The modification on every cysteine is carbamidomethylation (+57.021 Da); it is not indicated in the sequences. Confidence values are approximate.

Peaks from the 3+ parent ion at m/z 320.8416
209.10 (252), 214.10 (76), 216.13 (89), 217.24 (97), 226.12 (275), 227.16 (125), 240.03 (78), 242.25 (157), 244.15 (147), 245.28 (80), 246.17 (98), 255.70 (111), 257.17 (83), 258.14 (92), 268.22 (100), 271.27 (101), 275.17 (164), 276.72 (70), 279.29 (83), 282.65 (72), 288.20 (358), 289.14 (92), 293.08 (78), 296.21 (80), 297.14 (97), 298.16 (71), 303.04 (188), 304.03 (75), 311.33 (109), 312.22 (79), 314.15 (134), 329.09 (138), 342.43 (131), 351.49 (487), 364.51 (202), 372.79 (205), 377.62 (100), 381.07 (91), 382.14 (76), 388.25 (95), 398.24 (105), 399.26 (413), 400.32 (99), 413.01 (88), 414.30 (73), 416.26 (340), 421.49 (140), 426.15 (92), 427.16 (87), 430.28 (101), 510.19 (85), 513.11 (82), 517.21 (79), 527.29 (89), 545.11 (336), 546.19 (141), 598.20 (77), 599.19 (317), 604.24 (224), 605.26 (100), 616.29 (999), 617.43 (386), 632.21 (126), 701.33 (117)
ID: TDKAEQLR - 0.99
Mods: none; Chemical formula: C39H69N13O15; Calculated monoisotopic mass: 959.5036 Da; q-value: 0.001; Protein: S-adenosylmethionine synthase (metK, P54419); Location: 387-394; Protein's organism: Bacillus subtilis; Neutral mass: 959.503 Da
Fragment assignments:
* 288.20 = y_2
* 372.79 = y_6^2+
* 416.26 = y_3
* 430.28 = y_7^2+
* 545.11 = b_5 or y_4
* 616.29 = y_5
* 617.43 = y_5 iso1

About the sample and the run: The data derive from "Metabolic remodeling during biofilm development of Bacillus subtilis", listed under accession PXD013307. Taxonomy: Bacillus subtilis subsp. subtilis NCIB 3610 = ATCC 6051 = DSM 10. For digestion, trypsin was used. The spectra were recorded with HCD fragmentation. Fragments were measured at unit resolution, so match them within 0.5 m/z.